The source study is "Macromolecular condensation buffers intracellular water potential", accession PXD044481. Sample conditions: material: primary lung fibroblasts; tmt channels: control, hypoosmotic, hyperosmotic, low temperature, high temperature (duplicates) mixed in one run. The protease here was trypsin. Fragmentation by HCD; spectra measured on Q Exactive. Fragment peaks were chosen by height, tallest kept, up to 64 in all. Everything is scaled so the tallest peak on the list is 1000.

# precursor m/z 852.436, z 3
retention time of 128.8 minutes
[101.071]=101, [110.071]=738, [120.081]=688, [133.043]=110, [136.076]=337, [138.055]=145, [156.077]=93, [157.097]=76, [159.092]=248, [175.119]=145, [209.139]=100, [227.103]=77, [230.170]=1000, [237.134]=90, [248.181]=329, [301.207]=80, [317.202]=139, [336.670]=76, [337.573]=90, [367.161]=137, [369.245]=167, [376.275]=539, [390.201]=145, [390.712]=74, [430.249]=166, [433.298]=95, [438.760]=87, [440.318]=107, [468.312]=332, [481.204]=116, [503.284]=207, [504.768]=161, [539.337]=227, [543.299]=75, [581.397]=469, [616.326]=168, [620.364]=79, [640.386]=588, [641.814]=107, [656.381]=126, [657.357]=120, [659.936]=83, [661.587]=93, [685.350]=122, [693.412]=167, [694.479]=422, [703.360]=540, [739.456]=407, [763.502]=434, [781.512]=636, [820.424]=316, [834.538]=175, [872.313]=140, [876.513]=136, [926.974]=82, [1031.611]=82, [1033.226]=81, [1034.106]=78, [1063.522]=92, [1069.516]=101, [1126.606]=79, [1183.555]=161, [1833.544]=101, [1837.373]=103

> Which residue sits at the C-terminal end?
K, lysine.

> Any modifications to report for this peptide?
Yes. Mods: a TMT 6/10/11-plex tag on the N-terminus and a TMT 6/10/11-plex tag on K18.

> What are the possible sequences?
[TMT6plex]-AEWSPPGDNVFSYHVTYK[TMT6plex]
Match confidence: very strong, 99%

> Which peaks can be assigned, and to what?
110.071	Imm-H
120.081	Imm-F
136.076	Imm-Y
159.092	Imm-W
209.139	int HV-CO
230.170	cleaved tag
237.134	int HV
301.207	b1
367.161	int PPGD
376.275	y1
430.249	b2
438.760	y5++
481.204	int PPGDN
539.337	y2
616.326	b3
640.386	y3
685.350	b4-H2O
703.360	b4
739.456	y4
876.513	y5
926.974	y14++
1063.522	y16++
1069.516	b8
1126.606	y7
1183.555	b9

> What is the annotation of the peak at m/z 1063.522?
At m/z 1063.522 the ion is y16++, which denotes the last 16 residues (WSPPGDNVFSYHVTYK), charge 2+.

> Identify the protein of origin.
Collagen alpha-1(XII) chain (Col12a1, Q60847), residues 650 to 667.